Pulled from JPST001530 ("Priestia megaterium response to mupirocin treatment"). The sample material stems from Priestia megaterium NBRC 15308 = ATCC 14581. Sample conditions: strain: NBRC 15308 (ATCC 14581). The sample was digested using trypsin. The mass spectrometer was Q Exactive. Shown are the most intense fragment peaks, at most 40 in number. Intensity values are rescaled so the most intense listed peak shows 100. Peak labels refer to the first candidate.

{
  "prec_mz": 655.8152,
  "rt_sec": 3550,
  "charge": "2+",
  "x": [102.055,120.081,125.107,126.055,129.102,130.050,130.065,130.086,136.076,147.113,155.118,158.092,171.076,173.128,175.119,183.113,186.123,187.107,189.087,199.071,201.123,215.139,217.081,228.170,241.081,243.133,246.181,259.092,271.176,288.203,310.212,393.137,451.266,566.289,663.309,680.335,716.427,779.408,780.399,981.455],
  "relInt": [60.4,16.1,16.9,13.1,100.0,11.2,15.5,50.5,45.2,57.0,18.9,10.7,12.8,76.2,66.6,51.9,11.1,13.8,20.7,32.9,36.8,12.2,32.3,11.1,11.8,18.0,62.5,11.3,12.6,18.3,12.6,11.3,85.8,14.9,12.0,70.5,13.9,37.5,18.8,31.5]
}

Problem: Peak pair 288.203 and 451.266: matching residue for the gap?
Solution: Here the gap is 163.063, a match for tyrosine (Y) with its residue mass of 163.063.

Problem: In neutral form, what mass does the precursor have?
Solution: 1309.616 Da = 2 × (m/z − 1.00728).

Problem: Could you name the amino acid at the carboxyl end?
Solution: Residue: arginine (R).

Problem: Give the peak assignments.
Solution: [(175.12, "y1 +R"), (288.20, "y2 +L"), (451.27, "y3 +Y"), (566.29, "y4 +D"), (680.34, "y5 +N"), (779.41, "y6 +V"), (981.46, "y8 +SD"), (201.12, "b2 +LS"), (158.09, "y1-17"), (271.18, "y2-17"), (663.31, "y5-17"), (183.11, "b2-18"), (173.13, "a2"), (189.09, "internal-SE-28"), (199.07, "internal-SE-18"), (217.08, "internal-SE"), (393.14, "internal-NDY"), (102.06, "imm. E"), (136.08, "imm. Y")]

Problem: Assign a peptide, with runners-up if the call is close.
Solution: LSESDVNDYLR
Assignment confidence: 99%

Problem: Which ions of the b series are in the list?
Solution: b2.